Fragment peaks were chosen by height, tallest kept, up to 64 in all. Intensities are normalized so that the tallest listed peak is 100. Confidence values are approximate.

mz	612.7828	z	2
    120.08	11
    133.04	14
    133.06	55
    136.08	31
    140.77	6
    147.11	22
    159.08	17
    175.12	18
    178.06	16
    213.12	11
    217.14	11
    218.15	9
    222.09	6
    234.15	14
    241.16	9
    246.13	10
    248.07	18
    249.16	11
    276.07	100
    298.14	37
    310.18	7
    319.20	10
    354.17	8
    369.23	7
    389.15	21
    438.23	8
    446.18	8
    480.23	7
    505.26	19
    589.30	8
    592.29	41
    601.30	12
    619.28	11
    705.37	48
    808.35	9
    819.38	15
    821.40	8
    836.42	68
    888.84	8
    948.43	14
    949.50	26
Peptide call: DC[+57.0215]IMLSGETAK (very high, 99%)
Mods: carbamidomethylation on C2
Formula: C49H85N13O19S2
Monoisotopic mass: 1223.5526 Da
Precursor mass error: -1.3 ppm
Explained intensity: 52%
Backbone bonds with an ion: 8 of 10
Peptide ends: one end was not made by the enzyme
Residues whose order the peaks leave open: D1-C2, G7-E8
Peak labels: 147.11 -> y1; 218.15 -> y2; 319.20 -> y3; 505.26 -> y5; 592.29 -> y6; 705.37 -> y7; 836.42 -> y8; 949.50 -> y9; 276.07 -> b2; 389.15 -> b3; 819.38 -> y8-NH3; 248.07 -> a2; 133.04 -> C(cam) immonium

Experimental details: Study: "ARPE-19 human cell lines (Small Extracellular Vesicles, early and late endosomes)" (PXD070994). Taxonomy: Homo sapiens. Sample conditions: strain: ARPE-19; material: late endosomes; genotype: wild type. Digestion enzyme: trypsin. Acquired on Q Exactive HF.